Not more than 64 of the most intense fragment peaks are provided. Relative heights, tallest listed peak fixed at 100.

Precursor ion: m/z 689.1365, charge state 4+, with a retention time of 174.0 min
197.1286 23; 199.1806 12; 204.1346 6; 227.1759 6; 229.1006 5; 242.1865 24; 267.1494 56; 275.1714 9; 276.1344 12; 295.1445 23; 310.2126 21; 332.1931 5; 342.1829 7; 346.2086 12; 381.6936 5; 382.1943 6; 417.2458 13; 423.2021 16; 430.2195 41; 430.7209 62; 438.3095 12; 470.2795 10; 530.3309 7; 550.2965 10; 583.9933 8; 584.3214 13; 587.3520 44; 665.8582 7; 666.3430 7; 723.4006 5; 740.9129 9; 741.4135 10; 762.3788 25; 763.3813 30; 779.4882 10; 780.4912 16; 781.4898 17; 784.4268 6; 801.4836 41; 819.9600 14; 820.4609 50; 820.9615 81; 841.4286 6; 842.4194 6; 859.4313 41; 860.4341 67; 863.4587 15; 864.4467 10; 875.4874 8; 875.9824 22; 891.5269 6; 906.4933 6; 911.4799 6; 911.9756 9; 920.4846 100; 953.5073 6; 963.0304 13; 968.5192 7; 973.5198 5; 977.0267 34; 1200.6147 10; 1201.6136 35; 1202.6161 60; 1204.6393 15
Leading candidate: ILESD[-18.0106]RKEPLFGISTGNIITGLAAGAK [20%]; ILES[-18.0106]DRKEPLFGISTGNIITGLAAGAK [5%]; ILE[-18.0106]SDRKEPLFGISTGNIITGLAAGAK [5%]; ILESDRKE[-18.0106]PLFGISTGNIITGLAAGAK [5%]
Precursor neutral mass: 2752.517 Da
Fragment assignments under the best match:
275.1714: y3+
346.2086: y4+
417.2458: y5+
530.3309: y6+
587.3520: y7+
801.4836: y9+
227.1759: b2+
953.5073: b8+
740.9129: b13++
784.4268: b14++
863.4587: b16++
920.4846: b17++
977.0267: b18++
911.4799: b17-H2O++
911.9756: b17-NH3++
968.5192: b18-NH3++
199.1806: a2+
741.4135: b13++ iso1

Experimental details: The biological source of the sample is Mus musculus. Recorded for this sample: material: primary hepatocytes; genotype: liver-specific Cluh knockout. Digestion was done with trypsin. The fragmentation method was HCD, and the measurements were made on Q Exactive.